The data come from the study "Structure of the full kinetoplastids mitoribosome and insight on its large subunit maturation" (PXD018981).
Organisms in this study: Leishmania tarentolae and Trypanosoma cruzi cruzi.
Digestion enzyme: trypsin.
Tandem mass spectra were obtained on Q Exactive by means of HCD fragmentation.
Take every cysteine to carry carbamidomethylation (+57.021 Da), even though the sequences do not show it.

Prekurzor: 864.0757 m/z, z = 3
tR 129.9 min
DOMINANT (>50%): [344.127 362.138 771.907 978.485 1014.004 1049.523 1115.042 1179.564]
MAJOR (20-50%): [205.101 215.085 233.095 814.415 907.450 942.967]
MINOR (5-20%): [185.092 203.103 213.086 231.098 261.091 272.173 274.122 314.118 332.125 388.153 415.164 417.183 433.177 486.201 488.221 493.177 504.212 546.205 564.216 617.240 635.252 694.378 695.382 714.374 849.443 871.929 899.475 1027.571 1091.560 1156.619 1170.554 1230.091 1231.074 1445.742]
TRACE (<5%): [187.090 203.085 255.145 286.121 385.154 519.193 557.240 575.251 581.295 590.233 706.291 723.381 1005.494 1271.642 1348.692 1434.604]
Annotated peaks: y2 272.173; y5 695.382; y7 899.475; y8 1027.571; y9 1156.619; y10 1271.642; y11^2 714.374; y13^2 814.415; y14^2 871.929; y15^2 907.450; y16^2 942.967; y17^2 978.485; y18^2 1014.004; y19^2 1049.523; y20^2 1115.042; y21^2 1179.564; y22^2 1230.091; b2 233.095; b3 362.138; b4 493.177; b5 564.216; b6 635.252; b7 706.291; b14 1434.604; y2-NH3 255.145; y18-NH3^2 1005.494; y21-H2O^2 1170.554; b2-H2O 215.085; b3-H2O 344.127; b5-H2O 546.205; b6-H2O 617.240; a2 205.101; int MA 203.085; int TE-CO 203.103; int TE-H2O 213.086; int TE 231.098; int EM 261.091; int MAA 274.122; int EMA-H2O 314.118; int EMA 332.125; int TEMA 433.177
First choice: MTEMAAAAADAERDEKGFFYLPR
Conf.: 0.99
PTMs: none
Molecular formula: C113H172N30O36S2
Monoisotopic mass: 2589.1992 Da
Precursor error: +2.3 ppm
Share of listed intensity explained: 83%
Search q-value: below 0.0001
Source protein: Superoxide dismutase, putative (LtaPh_3027600, A0A640KMR3)
Organism: Leishmania tarentolae
Measured neutral mass: 2589.205 Da